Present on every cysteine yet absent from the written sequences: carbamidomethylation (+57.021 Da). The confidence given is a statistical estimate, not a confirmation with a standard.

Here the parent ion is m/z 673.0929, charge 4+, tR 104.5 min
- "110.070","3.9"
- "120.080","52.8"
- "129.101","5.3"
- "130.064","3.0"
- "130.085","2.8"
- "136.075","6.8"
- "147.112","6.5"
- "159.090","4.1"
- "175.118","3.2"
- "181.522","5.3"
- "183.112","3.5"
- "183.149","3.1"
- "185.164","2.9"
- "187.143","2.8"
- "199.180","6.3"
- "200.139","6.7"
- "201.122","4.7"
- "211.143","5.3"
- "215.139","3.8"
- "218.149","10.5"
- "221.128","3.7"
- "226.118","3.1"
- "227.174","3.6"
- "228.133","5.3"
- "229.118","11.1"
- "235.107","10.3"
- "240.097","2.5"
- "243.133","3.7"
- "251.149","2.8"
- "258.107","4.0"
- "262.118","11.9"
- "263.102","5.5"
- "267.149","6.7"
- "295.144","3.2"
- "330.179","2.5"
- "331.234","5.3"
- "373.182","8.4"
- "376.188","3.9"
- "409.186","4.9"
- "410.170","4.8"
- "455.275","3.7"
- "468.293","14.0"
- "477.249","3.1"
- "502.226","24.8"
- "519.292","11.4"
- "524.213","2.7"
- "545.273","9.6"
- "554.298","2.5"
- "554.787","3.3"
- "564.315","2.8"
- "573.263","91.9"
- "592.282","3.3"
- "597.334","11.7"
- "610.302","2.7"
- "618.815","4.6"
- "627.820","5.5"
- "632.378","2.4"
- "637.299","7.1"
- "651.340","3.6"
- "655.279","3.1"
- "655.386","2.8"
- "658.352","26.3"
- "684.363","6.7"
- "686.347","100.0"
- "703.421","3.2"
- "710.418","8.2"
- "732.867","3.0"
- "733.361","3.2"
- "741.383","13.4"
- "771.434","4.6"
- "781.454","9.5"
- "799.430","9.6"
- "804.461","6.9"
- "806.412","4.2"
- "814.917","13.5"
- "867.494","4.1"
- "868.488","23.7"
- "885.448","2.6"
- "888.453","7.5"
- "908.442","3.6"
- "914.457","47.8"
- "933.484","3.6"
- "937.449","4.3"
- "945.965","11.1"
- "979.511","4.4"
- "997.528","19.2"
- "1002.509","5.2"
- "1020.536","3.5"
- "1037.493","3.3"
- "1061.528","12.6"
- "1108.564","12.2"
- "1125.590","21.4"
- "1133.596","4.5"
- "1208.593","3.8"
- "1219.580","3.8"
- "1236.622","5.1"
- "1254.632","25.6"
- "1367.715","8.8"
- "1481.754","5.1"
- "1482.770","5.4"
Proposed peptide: RTDEAILDFFNLEQESALEHIAK
Probability correct: 0.99
Modified residues: none
Chemical formula: C119H185N31O40
Calculated mass: 2688.3395 Da
Precursor mass error: +1.1 ppm
Bonds covered: 20 of 22
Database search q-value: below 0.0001
Fragment annotation: H immonium (110.070), F immonium (120.080), y1-H2O (129.101), y1-NH3 (130.085), y1 (147.112), IL-CO internal (199.180), y2-H2O (200.139), y2-NH3 (201.122), LE-CO internal (215.139), y2 (218.149), IL internal (227.174), NL internal (228.133), LD internal (229.118), DF-CO internal (235.107), EQ-H2O internal (240.097), LE internal (243.133), HI internal (251.149), EQ internal (258.107), FN internal (262.118), DF internal (263.102), FF-CO internal (267.149), FF internal (295.144), y3 (331.234), b3 (373.182), LDF internal (376.188), FFN internal (409.186), DFF internal (410.170), y4 (468.293), b4 (502.226), DFFN internal (524.213), y10-H2O++ (554.298), y10-NH3++ (554.787), b5 (573.263), y5 (597.334), y11-H2O++ (618.815), y11++ (627.820), a6 (658.352), y12++ (684.363), b6 (686.347), y6 (710.418), y13-NH3++ (732.867), y13++ (741.383), a7 (771.434), y7 (781.454), b7 (799.430), y14-NH3++ (806.412), y14++ (814.917), y8 (868.488), y15++ (888.453), b8 (914.457), y16-NH3++ (937.449), y16++ (945.965), y9-H2O (979.511), y9 (997.528), y17++ (1002.509), b9 (1061.528), y10-NH3 (1108.564), y10 (1125.590), b10 (1208.593), y11 (1254.632), y12 (1367.715), y13 (1481.754), y13 13C (1482.770)

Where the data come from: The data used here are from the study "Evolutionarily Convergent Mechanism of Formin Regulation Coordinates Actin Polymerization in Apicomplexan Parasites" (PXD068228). Sample species: Toxoplasma gondii ME49. Sample conditions: strain: ME49; extract: in-gel tryptic digest. The digestion used trypsin. Which instrument? Orbitrap Eclipse.